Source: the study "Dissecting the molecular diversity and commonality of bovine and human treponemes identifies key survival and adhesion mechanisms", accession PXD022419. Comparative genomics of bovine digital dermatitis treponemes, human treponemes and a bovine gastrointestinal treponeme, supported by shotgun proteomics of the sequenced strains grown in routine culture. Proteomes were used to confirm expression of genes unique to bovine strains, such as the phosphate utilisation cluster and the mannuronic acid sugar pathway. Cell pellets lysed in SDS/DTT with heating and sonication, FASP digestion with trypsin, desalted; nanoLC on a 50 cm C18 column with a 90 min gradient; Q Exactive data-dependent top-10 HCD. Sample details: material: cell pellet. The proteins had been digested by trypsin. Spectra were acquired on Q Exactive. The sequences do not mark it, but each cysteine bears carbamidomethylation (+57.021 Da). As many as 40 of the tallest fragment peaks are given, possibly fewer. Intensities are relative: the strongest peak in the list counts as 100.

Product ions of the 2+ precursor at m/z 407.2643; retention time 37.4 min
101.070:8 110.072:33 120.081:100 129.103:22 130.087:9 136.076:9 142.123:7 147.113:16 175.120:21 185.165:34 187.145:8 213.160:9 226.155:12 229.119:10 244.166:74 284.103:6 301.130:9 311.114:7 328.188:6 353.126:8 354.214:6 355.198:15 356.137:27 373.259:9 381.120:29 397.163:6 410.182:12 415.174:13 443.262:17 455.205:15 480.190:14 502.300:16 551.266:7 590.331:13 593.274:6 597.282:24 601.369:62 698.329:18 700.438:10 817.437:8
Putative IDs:
- LVVEVVR | 0.99
PTMs: none; Monoisotopic mass: 812.5120 Da; Error: +2.5 ppm; Intensity explained: 23%; Bonds covered: 5 of 6; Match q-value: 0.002; Neutral mass: 812.514 Da; Residues the ladder does not order: none
Peaks accounted for:
  601.369 y5
  185.165 a2
  175.120 y1
  502.300 y4
  700.438 y6
  373.259 y3
  213.160 b2
  328.188 VVE internal